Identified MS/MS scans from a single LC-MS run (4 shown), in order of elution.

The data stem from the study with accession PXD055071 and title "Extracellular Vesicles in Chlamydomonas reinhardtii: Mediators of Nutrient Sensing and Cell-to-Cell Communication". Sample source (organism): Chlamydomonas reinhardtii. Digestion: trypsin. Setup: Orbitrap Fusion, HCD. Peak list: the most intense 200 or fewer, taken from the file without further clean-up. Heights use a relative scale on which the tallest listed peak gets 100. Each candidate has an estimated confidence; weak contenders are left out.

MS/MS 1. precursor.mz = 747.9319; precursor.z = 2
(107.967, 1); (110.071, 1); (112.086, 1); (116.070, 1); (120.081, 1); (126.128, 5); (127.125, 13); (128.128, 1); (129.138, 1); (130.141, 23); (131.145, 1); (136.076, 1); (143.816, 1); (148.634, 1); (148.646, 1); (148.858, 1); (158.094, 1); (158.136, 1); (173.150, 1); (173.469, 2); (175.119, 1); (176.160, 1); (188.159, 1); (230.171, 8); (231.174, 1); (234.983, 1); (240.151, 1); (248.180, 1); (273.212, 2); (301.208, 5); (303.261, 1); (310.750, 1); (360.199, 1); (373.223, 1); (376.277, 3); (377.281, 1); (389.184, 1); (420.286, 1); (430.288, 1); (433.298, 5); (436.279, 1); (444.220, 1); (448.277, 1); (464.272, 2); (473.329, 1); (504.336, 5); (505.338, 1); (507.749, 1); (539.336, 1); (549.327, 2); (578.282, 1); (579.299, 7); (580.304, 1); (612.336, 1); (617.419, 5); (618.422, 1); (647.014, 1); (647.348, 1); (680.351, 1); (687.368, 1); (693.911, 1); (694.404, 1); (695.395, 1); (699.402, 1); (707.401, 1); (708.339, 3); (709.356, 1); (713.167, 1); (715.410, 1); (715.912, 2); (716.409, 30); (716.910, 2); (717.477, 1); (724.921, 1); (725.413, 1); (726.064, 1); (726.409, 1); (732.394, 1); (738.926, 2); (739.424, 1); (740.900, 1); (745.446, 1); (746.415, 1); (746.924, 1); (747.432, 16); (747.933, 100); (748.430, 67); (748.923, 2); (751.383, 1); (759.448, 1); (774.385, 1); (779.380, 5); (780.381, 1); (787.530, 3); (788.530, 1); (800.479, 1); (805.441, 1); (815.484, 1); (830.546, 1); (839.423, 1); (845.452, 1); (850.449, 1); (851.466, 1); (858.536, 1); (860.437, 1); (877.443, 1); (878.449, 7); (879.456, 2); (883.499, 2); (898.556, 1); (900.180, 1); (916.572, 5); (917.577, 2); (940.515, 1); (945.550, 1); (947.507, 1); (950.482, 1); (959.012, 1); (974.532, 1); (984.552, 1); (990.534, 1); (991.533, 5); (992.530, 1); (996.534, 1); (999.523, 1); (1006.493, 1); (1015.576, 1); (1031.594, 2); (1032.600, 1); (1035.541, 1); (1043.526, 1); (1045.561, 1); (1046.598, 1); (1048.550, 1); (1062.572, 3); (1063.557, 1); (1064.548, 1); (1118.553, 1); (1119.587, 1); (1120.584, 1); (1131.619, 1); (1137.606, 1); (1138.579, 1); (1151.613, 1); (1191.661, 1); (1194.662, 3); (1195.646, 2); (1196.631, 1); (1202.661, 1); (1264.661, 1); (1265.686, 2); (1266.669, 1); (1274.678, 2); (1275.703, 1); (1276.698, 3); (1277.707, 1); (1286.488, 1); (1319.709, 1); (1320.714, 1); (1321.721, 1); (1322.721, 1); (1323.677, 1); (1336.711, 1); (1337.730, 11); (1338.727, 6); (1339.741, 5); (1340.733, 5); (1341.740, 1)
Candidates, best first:
1. [TMT6plex]-AYDEAVLAGK[TMT6plex] (confidence 99%)
PTMs: a TMT 6/10/11-plex tag on the N-terminus and a TMT 6/10/11-plex tag on K10
Monoisotopic mass: 1493.8495 Da
Share of listed intensity explained: 68%
From protein: Uncharacterized protein (CHLRE_09g402300v5, A8J1J8)
Protein positions: 72-81
Fragment assignments: 126.13 reporter; 127.13 reporter; 128.13 reporter; 129.14 reporter; 130.14 reporter; 131.15 reporter; 136.08 imm. Y; 230.17 intact tag; 231.17 intact tag M+1; 273.21 a1; 301.21 b1; 376.28 y1; 377.28 y1 M+1; 433.30 y2; 436.28 a2; 464.27 b2; 504.34 y3; 505.34 y3 M+1; 579.30 b3; 580.30 b3 M+1; 617.42 y4; 618.42 y4 M+1; 680.35 a4; 708.34 b4; 738.93 prec-H2O^2+; 739.42 prec-H2O^2+ M+1; 747.93 prec^2+; 748.43 prec^2+ M+1; 751.38 a5; 779.38 b5; 780.38 b5 M+1; 787.53 y6; 788.53 y6 M+1; 850.45 a6; 860.44 b6-H2O; 878.45 b6; 879.46 b6 M+1; 898.56 y7-H2O; 916.57 y7; 917.58 y7 M+1; 991.53 b7; 992.53 b7 M+1; 1031.59 y8; 1032.60 y8 M+1; 1062.57 b8; 1119.59 b9; 1120.58 b9 M+1; 1194.66 y9

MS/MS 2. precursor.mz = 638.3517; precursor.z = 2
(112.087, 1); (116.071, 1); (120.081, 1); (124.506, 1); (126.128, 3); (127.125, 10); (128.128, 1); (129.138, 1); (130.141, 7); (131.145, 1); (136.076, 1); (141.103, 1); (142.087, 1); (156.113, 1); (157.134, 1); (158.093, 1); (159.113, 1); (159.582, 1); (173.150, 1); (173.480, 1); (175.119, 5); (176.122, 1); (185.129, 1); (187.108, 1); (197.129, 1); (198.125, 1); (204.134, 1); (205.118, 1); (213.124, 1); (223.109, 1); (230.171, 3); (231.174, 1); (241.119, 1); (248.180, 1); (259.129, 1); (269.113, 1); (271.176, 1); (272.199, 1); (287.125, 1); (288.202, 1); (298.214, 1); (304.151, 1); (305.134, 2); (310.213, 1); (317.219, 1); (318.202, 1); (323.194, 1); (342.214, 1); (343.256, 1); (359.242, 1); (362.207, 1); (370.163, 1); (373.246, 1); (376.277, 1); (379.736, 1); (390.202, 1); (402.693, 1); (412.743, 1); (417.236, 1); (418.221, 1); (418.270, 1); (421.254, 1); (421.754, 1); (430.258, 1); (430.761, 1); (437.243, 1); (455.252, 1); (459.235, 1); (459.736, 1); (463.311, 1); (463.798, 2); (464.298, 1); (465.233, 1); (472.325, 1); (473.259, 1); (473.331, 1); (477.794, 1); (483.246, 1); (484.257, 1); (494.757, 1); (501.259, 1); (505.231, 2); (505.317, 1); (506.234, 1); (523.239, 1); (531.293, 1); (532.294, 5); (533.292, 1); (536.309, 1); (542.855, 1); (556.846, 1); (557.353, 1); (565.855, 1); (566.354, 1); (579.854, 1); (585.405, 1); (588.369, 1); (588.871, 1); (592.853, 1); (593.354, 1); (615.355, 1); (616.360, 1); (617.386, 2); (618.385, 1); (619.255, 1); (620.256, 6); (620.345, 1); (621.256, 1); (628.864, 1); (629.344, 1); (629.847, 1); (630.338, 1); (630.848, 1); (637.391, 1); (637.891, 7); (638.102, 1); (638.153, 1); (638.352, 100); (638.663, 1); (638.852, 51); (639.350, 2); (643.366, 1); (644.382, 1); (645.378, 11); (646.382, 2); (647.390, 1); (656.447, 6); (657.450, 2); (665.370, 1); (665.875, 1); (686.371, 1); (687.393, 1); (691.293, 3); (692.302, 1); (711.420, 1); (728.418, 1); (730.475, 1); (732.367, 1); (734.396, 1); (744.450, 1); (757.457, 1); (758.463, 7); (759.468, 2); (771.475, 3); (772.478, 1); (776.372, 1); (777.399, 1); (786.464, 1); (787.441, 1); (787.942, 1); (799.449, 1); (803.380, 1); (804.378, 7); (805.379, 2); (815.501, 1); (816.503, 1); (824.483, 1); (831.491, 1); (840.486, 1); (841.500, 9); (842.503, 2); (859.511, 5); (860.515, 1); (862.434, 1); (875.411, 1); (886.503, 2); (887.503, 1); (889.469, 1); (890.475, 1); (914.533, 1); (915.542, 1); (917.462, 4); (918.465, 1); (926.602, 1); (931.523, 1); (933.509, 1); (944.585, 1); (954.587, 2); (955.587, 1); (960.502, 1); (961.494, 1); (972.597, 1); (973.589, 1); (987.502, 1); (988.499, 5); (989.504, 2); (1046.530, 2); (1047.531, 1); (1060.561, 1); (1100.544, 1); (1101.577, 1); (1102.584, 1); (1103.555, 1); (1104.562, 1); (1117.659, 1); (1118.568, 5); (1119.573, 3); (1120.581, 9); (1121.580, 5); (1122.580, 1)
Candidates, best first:
1. [TMT6plex]-C[Carbamidomethyl]DDALLALR (confidence 99%)
PTMs: a TMT 6/10/11-plex tag on the N-terminus and carbamidomethylation on C1
Monoisotopic mass: 1274.6856 Da
Share of listed intensity explained: 63%
From protein: AAA+ ATPase domain-containing protein (CHLRE_17g747247v5, A0A2K3CS49)
Protein positions: 362-370
Fragment assignments: 112.09 imm. R-NH3; 126.13 reporter; 127.13 reporter; 128.13 reporter; 129.14 reporter; 130.14 reporter; 131.15 reporter; 158.09 y1-NH3; 175.12 y1; 176.12 y1 M+1; 230.17 intact tag; 231.17 intact tag M+1; 271.18 y2-NH3; 288.20 y2; 298.21 internal ALL; 342.21 y3-NH3; 359.24 y3; 362.21 a1; 390.20 b1; 472.33 y4; 505.23 b2; 506.23 b2 M+1; 585.41 y5; 620.26 b3; 621.26 b3 M+1; 629.34 prec-H2O^2+; 629.85 prec-H2O^2+ M+1; 638.35 prec^2+; 638.85 prec^2+ M+1; 639.35 prec^2+ M+2; 656.45 y6; 657.45 y6 M+1; 691.29 b4; 692.30 b4 M+1; 771.48 y7; 772.48 y7 M+1; 804.38 b5; 805.38 b5 M+1; 886.50 y8; 887.50 y8 M+1; 889.47 a6; 890.48 a6 M+1; 917.46 b6; 918.47 b6 M+1; 960.50 a7; 988.50 b7; 989.50 b7 M+1; 1101.58 b8; 1102.58 b8 M+1

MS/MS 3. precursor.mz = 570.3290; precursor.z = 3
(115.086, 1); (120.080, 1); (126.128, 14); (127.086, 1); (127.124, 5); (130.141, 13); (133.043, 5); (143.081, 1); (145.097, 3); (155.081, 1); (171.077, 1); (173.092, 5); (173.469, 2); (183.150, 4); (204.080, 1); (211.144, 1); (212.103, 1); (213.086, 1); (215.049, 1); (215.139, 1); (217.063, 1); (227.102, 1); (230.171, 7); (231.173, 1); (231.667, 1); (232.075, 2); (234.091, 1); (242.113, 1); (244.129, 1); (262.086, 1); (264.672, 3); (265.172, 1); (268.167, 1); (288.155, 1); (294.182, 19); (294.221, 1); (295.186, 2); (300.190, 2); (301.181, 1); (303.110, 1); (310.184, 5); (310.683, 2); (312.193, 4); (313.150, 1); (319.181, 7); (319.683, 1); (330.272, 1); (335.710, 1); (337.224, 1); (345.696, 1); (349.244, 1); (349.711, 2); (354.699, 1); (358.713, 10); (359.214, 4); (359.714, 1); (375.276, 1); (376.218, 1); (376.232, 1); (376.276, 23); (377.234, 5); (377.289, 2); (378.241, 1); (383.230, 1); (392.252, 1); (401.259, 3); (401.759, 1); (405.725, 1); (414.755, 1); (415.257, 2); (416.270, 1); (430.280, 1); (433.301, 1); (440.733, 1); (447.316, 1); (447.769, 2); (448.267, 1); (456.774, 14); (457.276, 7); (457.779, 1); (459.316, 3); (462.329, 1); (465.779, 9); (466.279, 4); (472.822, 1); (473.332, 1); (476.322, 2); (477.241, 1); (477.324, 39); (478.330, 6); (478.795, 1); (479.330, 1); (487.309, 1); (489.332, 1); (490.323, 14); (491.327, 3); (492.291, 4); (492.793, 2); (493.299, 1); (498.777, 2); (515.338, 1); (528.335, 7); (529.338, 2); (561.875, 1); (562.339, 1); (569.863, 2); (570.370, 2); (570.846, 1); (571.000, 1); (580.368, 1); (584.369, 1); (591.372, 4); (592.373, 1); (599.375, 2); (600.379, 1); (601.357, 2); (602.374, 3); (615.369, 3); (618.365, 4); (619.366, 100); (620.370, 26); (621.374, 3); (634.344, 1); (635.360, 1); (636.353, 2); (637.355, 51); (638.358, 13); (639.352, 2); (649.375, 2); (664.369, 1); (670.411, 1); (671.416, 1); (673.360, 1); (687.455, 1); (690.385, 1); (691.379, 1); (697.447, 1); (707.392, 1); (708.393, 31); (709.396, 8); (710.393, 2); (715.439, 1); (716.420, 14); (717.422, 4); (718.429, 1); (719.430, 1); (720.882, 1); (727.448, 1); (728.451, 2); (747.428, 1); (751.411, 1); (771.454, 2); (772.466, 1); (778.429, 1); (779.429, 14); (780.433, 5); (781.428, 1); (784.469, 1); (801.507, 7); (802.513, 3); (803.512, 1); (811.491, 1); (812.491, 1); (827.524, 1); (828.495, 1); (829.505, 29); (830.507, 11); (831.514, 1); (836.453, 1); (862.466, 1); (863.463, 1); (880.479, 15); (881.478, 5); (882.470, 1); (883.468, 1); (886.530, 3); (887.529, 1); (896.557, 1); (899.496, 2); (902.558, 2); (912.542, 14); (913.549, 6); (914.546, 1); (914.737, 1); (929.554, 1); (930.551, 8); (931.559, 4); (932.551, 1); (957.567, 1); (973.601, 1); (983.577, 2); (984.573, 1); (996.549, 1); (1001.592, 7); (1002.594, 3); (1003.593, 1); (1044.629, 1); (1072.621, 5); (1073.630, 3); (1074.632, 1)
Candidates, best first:
1. [TMT6plex]-FIEPITAAC[Carbamidomethyl]TK[TMT6plex] (confidence 99%)
PTMs: a TMT 6/10/11-plex tag on the N-terminus, carbamidomethylation on C9 and a TMT 6/10/11-plex tag on K11
Monoisotopic mass: 1707.9635 Da
Share of listed intensity explained: 76%
From protein: Chitin-binding type-2 domain-containing protein (CHLRE_08g363100v5, A0A2K3DGN6)
Protein positions: 1054-1064
Fragment assignments: 115.09 internal AA-CO; 120.08 imm. F; 126.13 reporter; 127.12 reporter; 130.14 reporter; 133.04 imm. C(cam); 143.08 internal AA; 145.10 internal TA-CO; 155.08 internal TA-H2O; 173.09 internal TA; 183.15 internal PI-CO; 204.08 internal AC[Carbamidomethyl]-CO; 211.14 internal PI; 215.14 internal IT; 227.10 internal EP; 230.17 intact tag; 231.17 intact tag M+1; 232.08 internal AC[Carbamidomethyl]; 234.09 internal C[Carbamidomethyl]T-CO; 244.13 internal TAA; 262.09 internal C[Carbamidomethyl]T; 294.18 internal PIT-H2O; 295.19 internal PIT-H2O M+1; 303.11 internal AAC[Carbamidomethyl]; 312.19 internal PIT; 319.18 y3^2+; 319.68 y3^2+ M+1; 345.70 y4-H2O^2+; 349.24 a1; 354.70 y4^2+; 376.28 y1; 383.23 internal PITA; 459.32 y2-H2O; 462.33 a2; 477.32 y2; 478.33 y2 M+1; 479.33 y2 M+2; 490.32 b2; 491.33 b2 M+1; 591.37 a3; 592.37 a3 M+1; 601.36 b3-H2O; 619.37 b3; 620.37 b3 M+1; 621.37 b3 M+2; 637.36 y3; 638.36 y3 M+1; 690.39 y4-H2O; 708.39 y4; 709.40 y4 M+1; 710.39 y4 M+2; 716.42 b4; 717.42 b4 M+1; 718.43 b4 M+2; 719.43 b4 M+3; 779.43 y5; 780.43 y5 M+1; 801.51 a5; 802.51 a5 M+1; 803.51 a5 M+2; 811.49 b5-H2O; 812.49 b5-H2O M+1; 829.51 b5; 830.51 b5 M+1; 831.51 b5 M+2; 862.47 y6-H2O; 863.46 y6-H2O M+1; 880.48 y6; 881.48 y6 M+1; 902.56 a6; 912.54 b6-H2O; 913.55 b6-H2O M+1; 914.55 b6-H2O M+2; 930.55 b6; 931.56 b6 M+1; 983.58 b7-H2O; 984.57 b7-H2O M+1; 1001.59 b7; 1002.59 b7 M+1; 1003.59 b7 M+2; 1044.63 a8; 1072.62 b8; 1073.63 b8 M+1; 1074.63 b8 M+2

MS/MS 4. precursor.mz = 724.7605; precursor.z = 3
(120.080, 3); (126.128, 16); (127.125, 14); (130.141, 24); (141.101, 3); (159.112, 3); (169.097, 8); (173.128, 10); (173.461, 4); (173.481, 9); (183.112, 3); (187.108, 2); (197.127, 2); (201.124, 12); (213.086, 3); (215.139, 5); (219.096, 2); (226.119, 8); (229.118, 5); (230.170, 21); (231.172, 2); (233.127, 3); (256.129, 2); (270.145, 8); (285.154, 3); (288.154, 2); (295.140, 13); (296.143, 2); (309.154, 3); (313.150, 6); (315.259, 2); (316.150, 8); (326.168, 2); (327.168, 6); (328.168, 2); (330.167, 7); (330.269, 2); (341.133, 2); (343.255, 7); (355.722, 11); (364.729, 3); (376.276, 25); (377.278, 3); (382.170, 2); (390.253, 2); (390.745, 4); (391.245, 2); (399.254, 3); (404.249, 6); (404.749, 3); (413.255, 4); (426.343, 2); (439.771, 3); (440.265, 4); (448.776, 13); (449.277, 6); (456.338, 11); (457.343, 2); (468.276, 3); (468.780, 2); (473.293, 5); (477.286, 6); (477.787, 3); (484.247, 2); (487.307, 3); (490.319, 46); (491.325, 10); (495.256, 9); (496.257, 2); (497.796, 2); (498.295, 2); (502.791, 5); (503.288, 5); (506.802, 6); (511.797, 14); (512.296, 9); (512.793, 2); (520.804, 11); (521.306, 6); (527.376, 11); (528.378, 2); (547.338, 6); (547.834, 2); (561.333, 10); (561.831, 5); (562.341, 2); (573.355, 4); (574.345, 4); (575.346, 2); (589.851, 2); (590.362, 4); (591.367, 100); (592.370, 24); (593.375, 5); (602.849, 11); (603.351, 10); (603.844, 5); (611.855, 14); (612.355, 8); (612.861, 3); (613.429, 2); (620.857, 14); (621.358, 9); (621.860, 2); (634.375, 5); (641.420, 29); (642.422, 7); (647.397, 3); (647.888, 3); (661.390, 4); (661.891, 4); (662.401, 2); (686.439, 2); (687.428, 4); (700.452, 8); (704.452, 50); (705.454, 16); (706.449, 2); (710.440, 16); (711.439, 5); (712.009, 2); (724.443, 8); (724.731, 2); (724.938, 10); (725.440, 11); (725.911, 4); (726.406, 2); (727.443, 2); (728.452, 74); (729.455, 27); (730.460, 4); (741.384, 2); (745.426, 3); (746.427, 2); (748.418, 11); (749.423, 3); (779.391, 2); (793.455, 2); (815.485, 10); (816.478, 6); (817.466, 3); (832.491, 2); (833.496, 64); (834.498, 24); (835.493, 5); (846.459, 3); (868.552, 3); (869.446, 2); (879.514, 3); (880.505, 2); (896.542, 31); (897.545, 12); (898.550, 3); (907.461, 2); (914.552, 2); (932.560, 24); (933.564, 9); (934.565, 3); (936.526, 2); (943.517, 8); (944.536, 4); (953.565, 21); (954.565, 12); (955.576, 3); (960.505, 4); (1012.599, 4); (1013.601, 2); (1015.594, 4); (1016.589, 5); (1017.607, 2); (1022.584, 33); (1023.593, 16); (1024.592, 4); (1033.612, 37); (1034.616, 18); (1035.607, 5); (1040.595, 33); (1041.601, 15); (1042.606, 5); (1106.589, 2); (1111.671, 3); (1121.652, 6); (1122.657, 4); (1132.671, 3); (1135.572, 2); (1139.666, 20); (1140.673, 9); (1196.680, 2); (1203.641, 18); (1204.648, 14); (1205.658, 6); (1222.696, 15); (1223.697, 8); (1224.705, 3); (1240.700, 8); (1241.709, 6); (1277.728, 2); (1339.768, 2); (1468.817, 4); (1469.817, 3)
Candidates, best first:
1. [TMT6plex]-LIANSPAGSVTVEITNK[TMT6plex] (confidence 99%)
PTMs: a TMT 6/10/11-plex tag on the N-terminus and a TMT 6/10/11-plex tag on K17
Monoisotopic mass: 2171.2567 Da
Share of listed intensity explained: 68%
Fragment assignments: 126.13 reporter; 127.13 reporter; 130.14 reporter; 141.10 internal PA-CO; 159.11 internal SV-CO; 169.10 internal PA; 173.13 internal VT-CO; 183.11 internal VT-H2O; 187.11 internal SV; 197.13 internal IT-H2O; 201.12 internal VT; 215.14 internal IT; 226.12 internal PAG; 229.12 internal VE; 230.17 intact tag; 231.17 intact tag M+1; 256.13 internal SPA; 270.15 internal SVT-H2O; 288.15 internal SVT; 313.15 internal SPAG; 315.26 a1; 330.17 internal TVE; 343.26 b1; 376.28 y1; 377.28 y1 M+1; 456.34 b2; 457.34 b2 M+1; 473.29 y2-NH3; 490.32 y2; 491.33 y2 M+1; 527.38 b3; 528.38 b3 M+1; 573.36 y3-H2O; 574.35 y3-NH3; 575.35 y3-NH3 M+1; 591.37 y3; 592.37 y3 M+1; 593.38 y3 M+2; 613.43 a4; 641.42 b4; 642.42 b4 M+1; 686.44 y4-H2O; 687.43 y4-NH3; 700.45 a5; 704.45 y4; 705.45 y4 M+1; 710.44 b5-H2O; 711.44 b5-H2O M+1; 728.45 b5; 729.46 b5 M+1; 730.46 b5 M+2; 815.49 y5-H2O; 833.50 y5; 834.50 y5 M+1; 868.55 a7; 879.51 b7-NH3; 896.54 b7; 897.55 b7 M+1; 898.55 b7 M+2; 914.55 y6-H2O; 932.56 y6; 933.56 y6 M+1; 934.57 y6 M+2; 953.57 b8; 954.57 b8 M+1; 955.58 b8 M+2; 1012.60 a9; 1013.60 a9 M+1; 1015.59 y7-H2O; 1016.59 y7-NH3; 1022.58 b9-H2O; 1023.59 b9-H2O M+1; 1024.59 b9-H2O M+2; 1033.61 y7; 1034.62 y7 M+1; 1040.60 b9; 1041.60 b9 M+1; 1042.61 b9 M+2; 1111.67 a10; 1121.65 b10-H2O; 1122.66 b10-H2O M+1; 1132.67 y8; 1139.67 b10; 1140.67 b10 M+1; 1222.70 b11-H2O; 1223.70 b11-H2O M+1; 1224.71 b11-H2O M+2; 1468.82 b13; 1469.82 b13 M+1